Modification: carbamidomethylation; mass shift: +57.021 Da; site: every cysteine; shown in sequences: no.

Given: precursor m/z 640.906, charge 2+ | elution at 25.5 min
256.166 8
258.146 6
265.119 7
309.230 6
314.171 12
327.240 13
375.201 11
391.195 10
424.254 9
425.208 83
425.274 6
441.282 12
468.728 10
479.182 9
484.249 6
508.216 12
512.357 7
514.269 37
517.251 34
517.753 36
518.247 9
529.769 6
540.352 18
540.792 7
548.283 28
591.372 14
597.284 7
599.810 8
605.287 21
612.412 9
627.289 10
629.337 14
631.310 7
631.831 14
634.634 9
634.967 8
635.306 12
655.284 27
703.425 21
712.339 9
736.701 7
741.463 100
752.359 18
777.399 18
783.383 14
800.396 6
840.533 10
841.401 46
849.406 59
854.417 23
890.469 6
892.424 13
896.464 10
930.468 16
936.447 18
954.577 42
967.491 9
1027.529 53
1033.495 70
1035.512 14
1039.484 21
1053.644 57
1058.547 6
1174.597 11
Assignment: VKVNVPLVLSGR [99%]
Modifications: none
Formula: C58H105N17O15
Calculated mass: 1279.7976 Da
Bond coverage: 5 of 11
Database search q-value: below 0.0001
Organism: Myxococcus xanthus
Measured neutral mass: 1279.797 Da
Order not fixed by the main ion series: P6-R12
Peaks accounted for: 741.463 y7, 840.533 y8, 954.577 y9, 1053.644 y10, 591.372 y11²⁺, 327.240 b3, 441.282 b4, 540.352 b5, 309.230 b3-H2O, 424.254 b4-NH3, 512.357 a5, 258.146 int(LSG)

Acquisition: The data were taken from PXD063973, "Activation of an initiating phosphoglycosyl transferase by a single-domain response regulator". Species of origin: Myxococcus xanthus DK 1622. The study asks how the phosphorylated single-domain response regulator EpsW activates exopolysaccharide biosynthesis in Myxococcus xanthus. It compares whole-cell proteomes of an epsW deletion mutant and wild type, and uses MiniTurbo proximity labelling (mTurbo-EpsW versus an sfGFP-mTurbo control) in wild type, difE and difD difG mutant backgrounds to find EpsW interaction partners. Sample details: strain: DK1622 background; material: cells. Protein cleavage by trypsin. Note that the data were acquired on Orbitrap Exploris 480 with HCD fragmentation.